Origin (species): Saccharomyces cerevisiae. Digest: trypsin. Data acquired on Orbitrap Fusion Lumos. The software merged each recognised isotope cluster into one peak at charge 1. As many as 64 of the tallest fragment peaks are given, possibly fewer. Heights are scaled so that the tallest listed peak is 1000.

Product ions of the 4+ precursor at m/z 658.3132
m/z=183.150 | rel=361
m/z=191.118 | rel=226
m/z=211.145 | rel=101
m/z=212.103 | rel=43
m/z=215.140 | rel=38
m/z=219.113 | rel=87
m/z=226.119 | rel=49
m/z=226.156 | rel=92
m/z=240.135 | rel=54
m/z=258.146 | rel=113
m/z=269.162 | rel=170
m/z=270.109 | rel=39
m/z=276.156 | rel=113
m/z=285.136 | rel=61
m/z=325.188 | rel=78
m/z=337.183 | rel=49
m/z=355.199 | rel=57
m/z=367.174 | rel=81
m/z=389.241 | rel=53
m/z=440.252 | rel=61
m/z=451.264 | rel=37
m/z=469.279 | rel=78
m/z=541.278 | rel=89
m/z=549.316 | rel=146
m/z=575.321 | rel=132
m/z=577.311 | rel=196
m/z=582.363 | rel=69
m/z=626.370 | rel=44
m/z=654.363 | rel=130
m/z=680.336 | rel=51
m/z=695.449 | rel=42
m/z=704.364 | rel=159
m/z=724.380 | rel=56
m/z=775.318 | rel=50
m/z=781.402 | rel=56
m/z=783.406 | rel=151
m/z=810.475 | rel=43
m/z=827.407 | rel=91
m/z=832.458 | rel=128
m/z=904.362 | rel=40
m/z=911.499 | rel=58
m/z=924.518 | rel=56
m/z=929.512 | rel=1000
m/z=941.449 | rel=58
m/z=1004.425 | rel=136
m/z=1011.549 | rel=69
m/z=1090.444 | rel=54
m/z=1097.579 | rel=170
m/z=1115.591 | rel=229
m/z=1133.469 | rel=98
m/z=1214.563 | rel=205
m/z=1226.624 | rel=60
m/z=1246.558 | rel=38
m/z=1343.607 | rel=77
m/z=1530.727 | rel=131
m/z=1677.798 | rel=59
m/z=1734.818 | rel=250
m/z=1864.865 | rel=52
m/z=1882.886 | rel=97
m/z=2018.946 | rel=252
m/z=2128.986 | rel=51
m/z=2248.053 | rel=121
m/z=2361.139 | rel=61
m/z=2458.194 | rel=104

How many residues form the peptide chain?
It has 22 residues.

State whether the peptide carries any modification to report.
Nope.

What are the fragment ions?
183.150 internal PI-CO; 211.145 internal PI; 215.140 internal IT; 226.156 internal PK; 258.146 y2-H2O; 270.109 b3; 276.156 y2; 285.136 internal HF; 355.199 internal PKE; 367.174 internal TQH; 389.241 y3; 440.252 internal PITQ; 541.278 internal EWPK; 575.321 y4; 577.311 internal PITQH; 654.363 internal PKEWL; 680.336 y10²⁺; 704.364 y5; 724.380 internal PITQHF; 783.406 internal PKEWLE; 832.458 y6; 911.499 y7-H2O; 929.512 y7; 941.449 y15²⁺; 1097.579 y8-H2O; 1115.591 y8; 1226.624 y9-H2O; 1530.727 y12; 1677.798 y13; 1734.818 y14; 1864.865 y15-NH3; 2018.946 y16; 2128.986 y17-H2O; 2248.053 y18; 2361.139 y19; 2458.194 y20

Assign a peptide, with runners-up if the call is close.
{"GDPITQHFGFGNDEWPKEWLEK": 0.99}

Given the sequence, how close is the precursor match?
The computed m/z is 658.3132; the error is therefore 0.0 ppm.

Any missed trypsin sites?
1 missed: after K17.

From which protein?
DNA-directed RNA polymerase I subunit RPA135 (RPA135, P22138), residues 818 to 839.